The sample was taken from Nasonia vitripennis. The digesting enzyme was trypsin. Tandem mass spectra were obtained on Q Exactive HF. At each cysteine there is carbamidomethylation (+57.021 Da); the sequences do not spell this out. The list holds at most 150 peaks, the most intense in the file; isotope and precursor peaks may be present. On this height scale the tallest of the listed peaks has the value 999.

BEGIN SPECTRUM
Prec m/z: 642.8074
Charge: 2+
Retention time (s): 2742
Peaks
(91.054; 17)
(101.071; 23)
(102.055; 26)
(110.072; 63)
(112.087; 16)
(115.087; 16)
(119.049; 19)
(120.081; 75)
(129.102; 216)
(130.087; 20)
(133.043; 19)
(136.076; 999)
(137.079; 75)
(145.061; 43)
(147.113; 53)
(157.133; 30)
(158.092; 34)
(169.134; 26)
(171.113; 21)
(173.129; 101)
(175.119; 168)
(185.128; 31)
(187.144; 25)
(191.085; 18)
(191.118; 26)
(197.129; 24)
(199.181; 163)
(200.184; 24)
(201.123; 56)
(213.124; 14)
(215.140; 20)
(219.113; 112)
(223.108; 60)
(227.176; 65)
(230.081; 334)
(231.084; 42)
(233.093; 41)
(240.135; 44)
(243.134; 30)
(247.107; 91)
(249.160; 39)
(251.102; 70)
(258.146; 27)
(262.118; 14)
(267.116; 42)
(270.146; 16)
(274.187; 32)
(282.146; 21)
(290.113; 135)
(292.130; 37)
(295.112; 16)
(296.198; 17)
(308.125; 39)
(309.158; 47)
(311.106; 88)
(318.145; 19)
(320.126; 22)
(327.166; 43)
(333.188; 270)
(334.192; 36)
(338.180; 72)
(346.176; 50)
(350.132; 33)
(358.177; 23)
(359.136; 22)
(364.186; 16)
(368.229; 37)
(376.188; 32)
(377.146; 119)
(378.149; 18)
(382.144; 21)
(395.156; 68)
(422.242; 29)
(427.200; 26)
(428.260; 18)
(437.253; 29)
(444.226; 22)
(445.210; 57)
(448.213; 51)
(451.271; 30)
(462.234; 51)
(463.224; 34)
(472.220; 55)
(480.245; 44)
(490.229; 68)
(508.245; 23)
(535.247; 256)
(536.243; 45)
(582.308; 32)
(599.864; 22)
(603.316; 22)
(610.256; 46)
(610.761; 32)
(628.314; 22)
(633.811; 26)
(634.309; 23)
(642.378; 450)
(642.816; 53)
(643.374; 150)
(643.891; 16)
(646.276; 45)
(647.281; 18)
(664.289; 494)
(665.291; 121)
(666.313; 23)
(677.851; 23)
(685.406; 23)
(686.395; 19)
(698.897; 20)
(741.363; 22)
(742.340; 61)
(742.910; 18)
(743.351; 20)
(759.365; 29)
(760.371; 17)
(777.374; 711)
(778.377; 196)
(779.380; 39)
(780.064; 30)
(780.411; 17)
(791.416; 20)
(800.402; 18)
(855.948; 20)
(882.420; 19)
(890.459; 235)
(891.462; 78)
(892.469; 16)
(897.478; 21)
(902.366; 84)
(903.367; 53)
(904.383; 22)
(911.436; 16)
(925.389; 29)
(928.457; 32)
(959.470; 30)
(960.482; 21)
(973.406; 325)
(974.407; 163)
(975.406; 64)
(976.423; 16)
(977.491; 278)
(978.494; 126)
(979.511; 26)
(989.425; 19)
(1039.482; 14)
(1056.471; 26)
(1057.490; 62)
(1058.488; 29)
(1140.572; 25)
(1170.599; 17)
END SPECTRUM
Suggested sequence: GSYSLLESDGTR (confidence 0.99)
Mods: none
Molecular formula: C53H85N15O22
Mass error: +0.7 ppm
Share of listed intensity explained: 54%
Backbone bonds with an ion: 9 of 11
Order taken from the database: G1-S2, G10-T11
Annotated peaks: imm Y 136.076, y7 777.374, y6 664.289, y9 977.491, y3 333.188, y5 535.247, y8 890.459, y7 isotope 778.377, y1 175.119, int LL-28 199.181, b3-18 290.113, y9 isotope 978.494, y6 isotope 665.291, b4-18 377.146, int SL-28 173.129, y8 isotope 891.462, imm Y isotope 137.079, int SY 251.102, b4 395.156, b5-18 490.229, int LL 227.176, int SY-28 223.108, int SL 201.123, y4 448.213, int YSL-18 346.176, y6-18 646.276, y9-18^2 480.245, b2 145.061, int SY-18 233.093, y7 2nd isotope 779.380, b3 308.125, y3 isotope 334.192, y1-17 158.092, y9-18 959.470, int LE 243.134, y7-18 759.365, imm E 102.055, int LL-28 isotope 200.184, b5 508.245, b6-18 603.316, y9-18 isotope 960.482, int LE-28 215.140, b4-18 isotope 378.149, y6-18 isotope 647.281, y7-18 isotope 760.371, imm R-17 112.087, int YSL 364.186, y8 2nd isotope 892.469